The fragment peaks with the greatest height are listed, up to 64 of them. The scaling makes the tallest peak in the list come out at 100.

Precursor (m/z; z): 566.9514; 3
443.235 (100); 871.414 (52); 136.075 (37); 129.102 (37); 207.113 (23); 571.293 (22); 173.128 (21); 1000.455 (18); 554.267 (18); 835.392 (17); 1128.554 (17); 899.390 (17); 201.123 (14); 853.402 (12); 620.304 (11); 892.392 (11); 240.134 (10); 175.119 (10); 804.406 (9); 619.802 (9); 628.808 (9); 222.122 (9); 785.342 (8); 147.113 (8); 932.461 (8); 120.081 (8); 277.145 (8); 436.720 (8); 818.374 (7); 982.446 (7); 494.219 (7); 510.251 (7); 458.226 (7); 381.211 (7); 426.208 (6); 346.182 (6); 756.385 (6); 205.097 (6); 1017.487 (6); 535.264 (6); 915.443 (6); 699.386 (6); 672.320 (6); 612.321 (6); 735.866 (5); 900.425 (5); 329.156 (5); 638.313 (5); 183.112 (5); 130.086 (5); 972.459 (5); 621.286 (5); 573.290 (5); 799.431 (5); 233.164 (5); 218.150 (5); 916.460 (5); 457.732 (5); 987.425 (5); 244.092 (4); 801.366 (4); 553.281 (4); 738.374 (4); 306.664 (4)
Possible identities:
1. EVLREEDEKQPNGR: 99%
Mods: none; Monoisotopic mass: 1697.8333 Da; Explained intensity: 48%; Backbone bonds with an ion: 8 of 13; Precursor neutral mass: 1697.832 Da
Annotated peaks: [(175.119, "y1"), (201.123, "a2"), (222.122, "y4^2"), (329.156, "y3-NH3"), (346.182, "y3"), (426.208, "y4-NH3"), (443.235, "y4"), (554.267, "y5-NH3"), (571.293, "y5"), (619.802, "b10-H2O^2"), (620.304, "b10-H2O^2+i"), (628.808, "b10^2"), (699.386, "y6"), (735.866, "y12^2"), (738.374, "b6-H2O"), (756.385, "b6"), (853.402, "b7-H2O"), (871.414, "b7"), (972.459, "a8"), (982.446, "b8-H2O"), (1000.455, "b8"), (1128.554, "b9")]
Likely also present: AYNM[Oxidation]QEYAK (2+), giving y1 147.113, y2 218.150, y3 381.211, y4 510.251, y5 638.313, y7 899.390

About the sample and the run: The origin of the sample is Mytilus edulis. Protein cleavage by trypsin. Run on Q Exactive.